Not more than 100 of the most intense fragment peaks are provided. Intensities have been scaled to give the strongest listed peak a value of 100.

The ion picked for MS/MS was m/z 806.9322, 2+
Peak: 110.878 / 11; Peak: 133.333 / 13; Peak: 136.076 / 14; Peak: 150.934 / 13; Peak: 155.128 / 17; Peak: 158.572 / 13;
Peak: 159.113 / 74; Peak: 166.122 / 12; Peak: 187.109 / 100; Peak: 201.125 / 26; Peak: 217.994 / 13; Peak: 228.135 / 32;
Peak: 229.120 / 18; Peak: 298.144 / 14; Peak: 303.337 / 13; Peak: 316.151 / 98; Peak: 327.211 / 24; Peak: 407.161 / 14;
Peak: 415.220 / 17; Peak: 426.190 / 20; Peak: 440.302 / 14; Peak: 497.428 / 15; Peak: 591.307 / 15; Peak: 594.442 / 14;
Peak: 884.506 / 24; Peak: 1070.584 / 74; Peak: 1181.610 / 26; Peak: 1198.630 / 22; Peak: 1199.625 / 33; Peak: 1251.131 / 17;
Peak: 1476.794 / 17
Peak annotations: y1 +K[Label:13C(6)15N(2)] = 155.128, y3 +AT = 327.211, y4 +I = 440.302, y10 = 1070.584, y11 +Q = 1198.630, b2 +SV = 187.109, b3 +E = 316.151, b4 +V = 415.220, y11-NH3 = 1181.610, y11-NH3++ = 591.307, b3-H2O = 298.144, a2 = 159.113, internal VE-CO = 201.125, internal VQ = 228.135, internal VE = 229.120
Leading candidate: SVEVQGETETIIATK[Label:13C(6)15N(2)]
P(correct): 0.99
Next best: none close
PTMs: a heavy SILAC label on K15
Elemental formula: C62[13C]6H117N15[15N]2O27
Calculated mass: 1611.8447 Da
Error: +3.2 ppm
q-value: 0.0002
From protein: General vesicular transport factor p115 (USO1, O60763)
Protein positions: 828-842
Organism: Homo sapiens
Observed mass: 1611.850 Da
Order taken from the database: S1-V2, G6-I11, A13-T14

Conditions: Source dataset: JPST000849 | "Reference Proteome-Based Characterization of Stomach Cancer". This one is from Homo sapiens. Conditions of this sample: strain: SNU-16; material: cells; health: stomach cancer; fraction: fraction 6. Protease used: trypsin. Run on Q Exactive, fragmented with HCD.